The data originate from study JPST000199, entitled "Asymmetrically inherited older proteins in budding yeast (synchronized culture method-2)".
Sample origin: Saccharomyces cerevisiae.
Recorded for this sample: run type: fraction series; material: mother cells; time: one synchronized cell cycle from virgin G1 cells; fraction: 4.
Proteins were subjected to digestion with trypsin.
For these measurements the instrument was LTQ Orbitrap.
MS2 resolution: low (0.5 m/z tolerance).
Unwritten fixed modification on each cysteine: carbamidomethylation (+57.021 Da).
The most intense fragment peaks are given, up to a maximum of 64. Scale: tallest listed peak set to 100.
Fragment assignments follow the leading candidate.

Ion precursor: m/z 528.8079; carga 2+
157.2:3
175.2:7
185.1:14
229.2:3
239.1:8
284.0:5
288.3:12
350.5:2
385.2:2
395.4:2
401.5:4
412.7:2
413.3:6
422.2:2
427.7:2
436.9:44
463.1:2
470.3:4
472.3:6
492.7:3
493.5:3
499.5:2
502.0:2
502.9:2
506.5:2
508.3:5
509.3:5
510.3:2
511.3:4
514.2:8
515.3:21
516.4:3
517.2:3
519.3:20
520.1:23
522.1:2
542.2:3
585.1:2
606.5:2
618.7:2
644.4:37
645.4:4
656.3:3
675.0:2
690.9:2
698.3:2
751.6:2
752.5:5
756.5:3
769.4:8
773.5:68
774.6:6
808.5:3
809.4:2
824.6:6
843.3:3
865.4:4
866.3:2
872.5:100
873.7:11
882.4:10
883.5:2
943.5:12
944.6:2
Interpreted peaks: 872.5 = y_7; 773.5 = y_6; 436.9 = y_7^2; 644.4 = y_5; 520.1 = precursor-18^2; 515.3 = y_4; 185.1 = b_2; 288.3 = y_2; 943.5 = y_8; 873.7 = y_7 isotope; 882.4 = b_8; 769.4 = b_7; 175.2 = y_1; 413.3 = b_4; 774.6 = y_6 isotope; 472.3 = y_8^2; 752.5 = b_7-17; 401.5 = y_3; 645.4 = y_5 isotope; 865.4 = b_8-17; 516.4 = y_4 isotope; 656.3 = b_6; 542.2 = b_5; 944.6 = y_8 isotope; 866.3 = b_8-17 isotope; 883.5 = b_8 isotope
First choice: IAVEENIIR (0.99)
Modifications: none
Molecular formula: C46H81N13O15
Calculated monoisotopic mass: 1055.5975 Da
Intensity explained: 76%
Backbone bonds with an ion: 8 of 8
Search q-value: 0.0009
Protein: Protein kinase C-like 1 (PKC1, P24583)
Residues: 14-22
Residues whose order the peaks leave open: none